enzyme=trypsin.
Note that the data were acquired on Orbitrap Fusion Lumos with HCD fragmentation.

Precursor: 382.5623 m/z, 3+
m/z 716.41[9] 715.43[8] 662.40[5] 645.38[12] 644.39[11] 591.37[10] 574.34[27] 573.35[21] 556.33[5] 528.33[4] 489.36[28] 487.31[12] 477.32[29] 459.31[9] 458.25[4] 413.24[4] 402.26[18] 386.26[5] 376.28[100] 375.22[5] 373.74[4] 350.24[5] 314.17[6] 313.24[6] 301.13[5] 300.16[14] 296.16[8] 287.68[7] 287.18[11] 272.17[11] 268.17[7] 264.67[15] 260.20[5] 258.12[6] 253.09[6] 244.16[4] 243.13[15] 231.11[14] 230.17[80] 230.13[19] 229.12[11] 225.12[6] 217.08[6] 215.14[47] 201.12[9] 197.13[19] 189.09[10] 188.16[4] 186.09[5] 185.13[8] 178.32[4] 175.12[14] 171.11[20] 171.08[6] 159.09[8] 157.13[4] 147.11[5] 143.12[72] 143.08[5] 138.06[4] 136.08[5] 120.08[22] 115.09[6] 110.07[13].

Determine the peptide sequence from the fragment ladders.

The precursor appears at m/z 382.5623 with charge 3+; its neutral mass is 1144.665 Da.

Reading from the C-terminal end, the y series starts at water plus a proton (19.018):
y1 376.28: +357.26 = K(+229.16)
y2 477.32: +101.04 = T
y3 591.37: +114.05 = N
y4 662.40: +71.03 = A
Step from the last y ion to MH+: 483.27 = a gap (residues unknown)

We read the b series from the N-terminus, starting from a proton (1.007):
b2 171.11: +170.10 = possibly A + V, or G + L/I
b3 300.16: +129.05 = E
b4 413.24: +113.08 = L/I

Across the two ladders, b 413.24 to the complement of y 662.40: 71.04 = A

Partial sequence: [gap 170.10]ELAANTK(+229.16). Leu and Ile weigh the same, so both are written L.

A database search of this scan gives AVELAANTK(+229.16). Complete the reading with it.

170.10 = AV (calculated 170.106)
Total: 1144.665 Da calculated, 1144.665 Da from the precursor.

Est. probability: 99%
Annotated peaks: 115.09 is int. AA-CO | 143.08 is int. AA | 143.12 is a2 | 157.13 is int. LA-CO | 171.11 is b2 | 185.13 is int. LA | 201.12 is int. VE-CO | 215.14 is int. EL-CO | 225.12 is int. EL-H2O | 229.12 is int. VE | 230.17 is cleaved tag | 243.13 is int. EL | 287.18 is y3-H2O++ | 287.68 is y3-NH3++ | 300.16 is b3 | 376.28 is y1 | 413.24 is b4 | 459.31 is y2-H2O | 477.32 is y2 | 573.35 is y3-H2O | 574.34 is y3-NH3 | 591.37 is y3 | 644.39 is y4-H2O | 645.38 is y4-NH3 | 662.40 is y4 | 715.43 is y5-H2O | 716.41 is y5-NH3